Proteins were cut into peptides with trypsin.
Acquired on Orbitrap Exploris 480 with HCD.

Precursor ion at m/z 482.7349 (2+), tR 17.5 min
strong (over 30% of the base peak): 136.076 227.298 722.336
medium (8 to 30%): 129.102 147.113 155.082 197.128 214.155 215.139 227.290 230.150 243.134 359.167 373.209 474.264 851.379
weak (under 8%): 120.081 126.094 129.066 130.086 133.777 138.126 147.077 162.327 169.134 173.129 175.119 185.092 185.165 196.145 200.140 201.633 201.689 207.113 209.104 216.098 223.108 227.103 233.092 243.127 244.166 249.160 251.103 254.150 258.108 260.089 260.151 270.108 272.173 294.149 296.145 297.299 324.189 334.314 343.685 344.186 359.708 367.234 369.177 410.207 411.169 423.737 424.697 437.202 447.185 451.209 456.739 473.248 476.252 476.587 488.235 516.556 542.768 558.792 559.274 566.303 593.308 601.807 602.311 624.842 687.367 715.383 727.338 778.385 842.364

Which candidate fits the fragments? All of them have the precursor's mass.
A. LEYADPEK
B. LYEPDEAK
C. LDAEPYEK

A fits best.

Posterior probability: 0.99
Ion assignments: y1 147.113; y3 373.209; y4 488.235; y5 559.274; y6 722.336; y7 851.379; b2 243.134; y1-H2O 129.102; y1-NH3 130.086; a2 215.139; YADP internal 447.185; imm(Y) 136.076